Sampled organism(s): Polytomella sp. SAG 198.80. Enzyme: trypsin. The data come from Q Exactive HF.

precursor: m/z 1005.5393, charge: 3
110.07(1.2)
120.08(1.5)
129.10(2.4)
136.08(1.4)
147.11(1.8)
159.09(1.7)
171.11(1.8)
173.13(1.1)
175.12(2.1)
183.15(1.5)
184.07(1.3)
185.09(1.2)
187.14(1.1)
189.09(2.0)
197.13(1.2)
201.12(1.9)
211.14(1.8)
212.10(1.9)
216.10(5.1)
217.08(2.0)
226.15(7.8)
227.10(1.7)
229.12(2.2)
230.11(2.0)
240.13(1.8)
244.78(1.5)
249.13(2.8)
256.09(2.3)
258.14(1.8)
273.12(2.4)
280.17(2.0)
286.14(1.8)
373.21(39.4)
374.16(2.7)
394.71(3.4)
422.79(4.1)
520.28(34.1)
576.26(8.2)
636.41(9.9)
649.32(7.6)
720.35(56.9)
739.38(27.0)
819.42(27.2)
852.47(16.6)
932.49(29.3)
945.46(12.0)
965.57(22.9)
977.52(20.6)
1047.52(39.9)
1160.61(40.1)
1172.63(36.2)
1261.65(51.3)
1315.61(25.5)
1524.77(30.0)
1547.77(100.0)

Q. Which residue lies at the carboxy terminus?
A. K, lysine.

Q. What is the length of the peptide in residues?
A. Residue count: 29.

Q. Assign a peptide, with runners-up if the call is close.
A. {"DTPKPLSILGSTGSIGTQTLDIVAEFPEK": 0.99}

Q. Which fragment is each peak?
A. 120.08 -> imm. F | 129.10 -> y1-H2O | 147.11 -> y1 | 171.11 -> internal LG | 173.13 -> internal LS-CO | 189.09 -> a2 | 201.12 -> internal LS | 211.14 -> internal PL | 212.10 -> internal TQ-H2O | 217.08 -> b2 | 226.15 -> internal PK | 227.10 -> internal PE | 229.12 -> internal LD | 230.11 -> internal TQ | 258.14 -> y2-H2O | 286.14 -> a3 | 373.21 -> y3 | 520.28 -> y4 | 636.41 -> internal PKPLSI | 649.32 -> y5 | 720.35 -> y6 | 739.38 -> b7 | 819.42 -> y7 | 852.47 -> b8 | 932.49 -> y8 | 965.57 -> b9 | 1047.52 -> y9 | 1160.61 -> y10 | 1261.65 -> y11 | 1547.77 -> y14

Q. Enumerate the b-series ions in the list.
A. b2, b7, b8 and b9.